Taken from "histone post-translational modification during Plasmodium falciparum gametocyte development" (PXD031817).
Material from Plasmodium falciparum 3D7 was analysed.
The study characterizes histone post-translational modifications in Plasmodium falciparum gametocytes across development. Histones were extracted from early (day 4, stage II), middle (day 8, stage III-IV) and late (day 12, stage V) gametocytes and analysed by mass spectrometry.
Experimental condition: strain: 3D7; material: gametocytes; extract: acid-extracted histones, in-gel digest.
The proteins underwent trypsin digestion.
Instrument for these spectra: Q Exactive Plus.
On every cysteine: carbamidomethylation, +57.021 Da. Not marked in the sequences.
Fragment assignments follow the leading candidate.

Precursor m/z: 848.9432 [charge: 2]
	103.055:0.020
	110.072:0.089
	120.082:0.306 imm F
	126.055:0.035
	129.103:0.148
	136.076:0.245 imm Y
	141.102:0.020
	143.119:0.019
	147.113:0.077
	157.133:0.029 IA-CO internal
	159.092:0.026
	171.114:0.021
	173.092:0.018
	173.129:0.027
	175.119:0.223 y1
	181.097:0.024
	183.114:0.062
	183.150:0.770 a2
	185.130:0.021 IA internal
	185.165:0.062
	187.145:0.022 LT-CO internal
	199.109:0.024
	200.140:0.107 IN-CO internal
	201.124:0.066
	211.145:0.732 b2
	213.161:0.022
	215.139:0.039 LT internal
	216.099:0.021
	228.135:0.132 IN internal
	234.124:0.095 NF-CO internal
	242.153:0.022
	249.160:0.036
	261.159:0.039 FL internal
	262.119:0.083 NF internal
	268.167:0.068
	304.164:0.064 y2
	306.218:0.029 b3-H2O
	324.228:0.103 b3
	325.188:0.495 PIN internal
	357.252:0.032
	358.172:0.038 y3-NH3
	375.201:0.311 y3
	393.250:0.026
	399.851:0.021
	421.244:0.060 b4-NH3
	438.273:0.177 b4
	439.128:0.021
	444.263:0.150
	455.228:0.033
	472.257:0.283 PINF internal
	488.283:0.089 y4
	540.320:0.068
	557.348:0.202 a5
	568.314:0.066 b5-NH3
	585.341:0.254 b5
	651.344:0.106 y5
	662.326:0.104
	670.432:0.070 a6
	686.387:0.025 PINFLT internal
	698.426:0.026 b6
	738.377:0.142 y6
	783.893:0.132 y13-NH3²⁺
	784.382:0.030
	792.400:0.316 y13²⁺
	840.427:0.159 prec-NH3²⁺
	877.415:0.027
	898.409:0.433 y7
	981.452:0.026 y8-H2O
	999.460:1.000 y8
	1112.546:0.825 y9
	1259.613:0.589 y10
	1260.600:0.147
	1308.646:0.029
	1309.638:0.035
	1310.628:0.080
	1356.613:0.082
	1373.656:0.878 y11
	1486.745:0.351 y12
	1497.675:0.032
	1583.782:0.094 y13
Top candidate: IPINFLTCSYIAER [0.99]
Molecular formula: C77H121N19O22S | Theoretical neutral mass: 1695.8654 Da | Mass error: +3.8 ppm | Share of listed intensity explained: 85% | Bonds covered: 13 of 13 | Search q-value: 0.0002 | Organism: Plasmodium falciparum | Order taken from the database: none